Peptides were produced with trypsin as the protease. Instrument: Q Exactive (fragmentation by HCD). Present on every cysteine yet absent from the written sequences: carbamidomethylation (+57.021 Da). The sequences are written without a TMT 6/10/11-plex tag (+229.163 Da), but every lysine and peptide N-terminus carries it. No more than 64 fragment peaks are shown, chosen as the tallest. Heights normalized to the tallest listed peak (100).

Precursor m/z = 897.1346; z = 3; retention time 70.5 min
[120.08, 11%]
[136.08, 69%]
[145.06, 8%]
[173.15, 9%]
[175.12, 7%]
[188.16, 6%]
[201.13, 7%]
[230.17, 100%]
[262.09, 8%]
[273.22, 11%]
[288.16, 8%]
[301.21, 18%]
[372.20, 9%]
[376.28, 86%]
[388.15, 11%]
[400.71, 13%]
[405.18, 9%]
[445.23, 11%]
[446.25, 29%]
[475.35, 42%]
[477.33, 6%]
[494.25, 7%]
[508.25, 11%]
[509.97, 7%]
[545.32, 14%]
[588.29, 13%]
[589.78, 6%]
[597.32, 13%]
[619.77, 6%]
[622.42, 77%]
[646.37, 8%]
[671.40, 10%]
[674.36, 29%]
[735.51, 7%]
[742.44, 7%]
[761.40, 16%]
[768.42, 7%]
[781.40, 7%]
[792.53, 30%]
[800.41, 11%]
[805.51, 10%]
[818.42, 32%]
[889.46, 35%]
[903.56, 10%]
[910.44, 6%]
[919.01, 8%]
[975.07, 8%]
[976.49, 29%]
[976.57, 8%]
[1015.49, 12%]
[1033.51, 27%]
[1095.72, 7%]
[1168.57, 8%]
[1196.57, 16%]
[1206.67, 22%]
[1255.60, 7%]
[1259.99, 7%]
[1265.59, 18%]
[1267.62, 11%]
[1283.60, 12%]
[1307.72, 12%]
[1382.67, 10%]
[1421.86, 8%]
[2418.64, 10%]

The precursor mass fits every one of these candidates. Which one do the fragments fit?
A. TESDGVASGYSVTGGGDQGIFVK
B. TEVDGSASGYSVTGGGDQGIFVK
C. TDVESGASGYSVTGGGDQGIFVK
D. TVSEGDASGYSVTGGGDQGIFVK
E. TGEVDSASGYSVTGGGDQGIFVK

Answer: C (TDVESGASGYSVTGGGDQGIFVK).

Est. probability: 99%
What each peak is: 120.08 = imm(F), 136.08 = imm(Y), 145.06 = int(SG), 201.13 = int(VT), 230.17 = intact tag, 288.16 = int(SVT), 376.28 = y1, 446.25 = b2, 475.35 = y2, 545.32 = b3, 622.42 = y3, 646.37 = a4, 674.36 = b4, 735.51 = y4, 761.40 = b5, 792.53 = y5, 800.41 = b6-H2O, 818.42 = b6, 889.46 = b7, 903.56 = y6-NH3, 976.49 = b8, 1015.49 = b9-H2O, 1033.51 = b9, 1196.57 = b10, 1206.67 = y10, 1265.59 = b11-H2O, 1283.60 = b11, 1307.72 = y11, 1382.67 = b12